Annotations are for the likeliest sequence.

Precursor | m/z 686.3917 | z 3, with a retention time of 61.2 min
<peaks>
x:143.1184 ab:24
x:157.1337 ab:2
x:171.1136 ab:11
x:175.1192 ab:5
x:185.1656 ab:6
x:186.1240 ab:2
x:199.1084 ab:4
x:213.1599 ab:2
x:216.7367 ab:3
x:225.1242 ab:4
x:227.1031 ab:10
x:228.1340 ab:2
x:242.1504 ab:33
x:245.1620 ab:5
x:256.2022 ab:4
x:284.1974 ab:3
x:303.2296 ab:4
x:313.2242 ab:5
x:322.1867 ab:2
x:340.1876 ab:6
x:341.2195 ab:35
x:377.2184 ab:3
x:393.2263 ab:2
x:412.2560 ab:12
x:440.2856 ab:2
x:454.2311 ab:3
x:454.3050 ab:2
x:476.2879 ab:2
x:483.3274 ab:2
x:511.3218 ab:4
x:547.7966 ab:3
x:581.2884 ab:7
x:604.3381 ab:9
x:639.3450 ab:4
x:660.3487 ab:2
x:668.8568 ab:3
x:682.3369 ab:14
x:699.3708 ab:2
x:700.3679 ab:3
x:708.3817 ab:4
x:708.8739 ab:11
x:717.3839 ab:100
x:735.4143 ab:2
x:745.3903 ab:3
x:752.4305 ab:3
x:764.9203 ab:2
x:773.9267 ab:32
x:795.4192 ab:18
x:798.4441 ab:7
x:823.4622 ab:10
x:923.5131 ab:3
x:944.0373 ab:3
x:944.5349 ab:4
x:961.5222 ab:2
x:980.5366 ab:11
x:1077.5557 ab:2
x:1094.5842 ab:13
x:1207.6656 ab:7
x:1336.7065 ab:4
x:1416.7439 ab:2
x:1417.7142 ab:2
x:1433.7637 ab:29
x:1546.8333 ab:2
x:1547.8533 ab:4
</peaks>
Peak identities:
y(1)	175.1192
y(2)	322.1867
y(3)	393.2263
y(5)	581.2884
y(6)	682.3369
y(7)	795.4192
y(8)	923.5131
y(9)	980.5366
y(10)	1094.5842
y(10)²⁺	547.7966
y(11)	1207.6656
y(11)²⁺	604.3381
y(12)	1336.7065
y(12)²⁺	668.8568
y(13)	1433.7637
y(13)²⁺	717.3839
y(14)	1546.8333
y(14)²⁺	773.9267
y(15)²⁺	823.4622
y(17)²⁺	944.0373
b(2)	171.1136
b(3)	228.1340
b(4)	412.2560
b(5)	511.3218
y(10)-NH3	1077.5557
y(12)-NH3²⁺	660.3487
y(13)-NH3	1416.7439
y(13)-H2O²⁺	708.3817
y(13)-NH3²⁺	708.8739
y(14)-H2O²⁺	764.9203
a(2)	143.1184
a(5)	483.3274
int(VI-CO)	185.1656
int(GK)	186.1240
int(PE-CO)	199.1084
int(VI)	213.1599
int(PE)	227.1031
int(GK[+56.0262])	242.1504
int(K[+56.0262]V-CO)	256.2022
int(K[+56.0262]V)	284.1974
int(IPE)	340.1876
int(VGK[+56.0262])	341.2195
int(VGK[+56.0262]V)	440.2856
int(PELN)	454.2311
int(GK[+56.0262]VI)	454.3050
int(PELNGK)	639.3450
y(17)²⁺+i	944.5349
What it could be:
  AVGK[+56.0262]VIPELNGKLTGMAFR 90%
Modifications: propionylation on K4 | Precursor error: +1.4 ppm | Matched intensity: 90% | Bond coverage: 16 of 18 | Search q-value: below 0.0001 | Protein: Glyceraldehyde-3-phosphate dehydrogenase (GAPDH, P04406) | Protein positions: 216-234 | Taxon: Homo sapiens | Measured neutral mass: 2056.153 Da

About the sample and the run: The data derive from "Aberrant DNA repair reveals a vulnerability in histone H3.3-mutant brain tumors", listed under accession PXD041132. The sample is from Homo sapiens. Proteins were digested with trypsin. Which instrument and fragmentation? Q Exactive HF and HCD.